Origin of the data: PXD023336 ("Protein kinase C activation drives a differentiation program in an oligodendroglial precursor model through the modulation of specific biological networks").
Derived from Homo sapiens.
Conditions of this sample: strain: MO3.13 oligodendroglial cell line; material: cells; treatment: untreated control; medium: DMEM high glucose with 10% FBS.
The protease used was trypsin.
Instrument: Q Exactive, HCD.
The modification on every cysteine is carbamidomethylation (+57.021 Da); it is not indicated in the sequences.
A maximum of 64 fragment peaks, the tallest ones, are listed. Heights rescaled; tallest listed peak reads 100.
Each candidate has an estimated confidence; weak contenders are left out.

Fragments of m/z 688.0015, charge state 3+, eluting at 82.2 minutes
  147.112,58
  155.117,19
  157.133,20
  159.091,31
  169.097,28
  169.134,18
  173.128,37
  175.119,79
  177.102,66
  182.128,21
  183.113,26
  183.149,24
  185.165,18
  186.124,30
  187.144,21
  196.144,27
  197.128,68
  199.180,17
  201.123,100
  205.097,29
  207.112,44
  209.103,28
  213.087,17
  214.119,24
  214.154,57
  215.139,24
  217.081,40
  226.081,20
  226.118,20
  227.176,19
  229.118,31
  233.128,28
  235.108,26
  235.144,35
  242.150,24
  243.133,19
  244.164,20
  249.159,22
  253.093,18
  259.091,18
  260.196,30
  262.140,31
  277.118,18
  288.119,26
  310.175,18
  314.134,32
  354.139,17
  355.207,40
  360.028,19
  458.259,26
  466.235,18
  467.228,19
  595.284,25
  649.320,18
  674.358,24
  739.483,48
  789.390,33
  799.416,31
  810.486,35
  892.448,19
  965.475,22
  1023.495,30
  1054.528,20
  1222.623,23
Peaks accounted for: [(147.112, "y1"), (201.123, "y2-17"), (243.133, "y4-17^2"), (355.207, "y3"), (674.358, "y6"), (789.390, "y7"), (892.448, "b8"), (1023.495, "y9")]
Candidates:
  KVATEFESFSFDATFHAK, probable, 90%
Chemical formula: C96H136N22O29 | Theoretical neutral mass: 2060.9844 Da | Precursor mass error: -0.8 ppm | Backbone bonds with an ion: 6 of 17 | Organism: Homo sapiens | Residues whose order the peaks leave open: K1-S8, S10-F11, A13-F15, H16-A17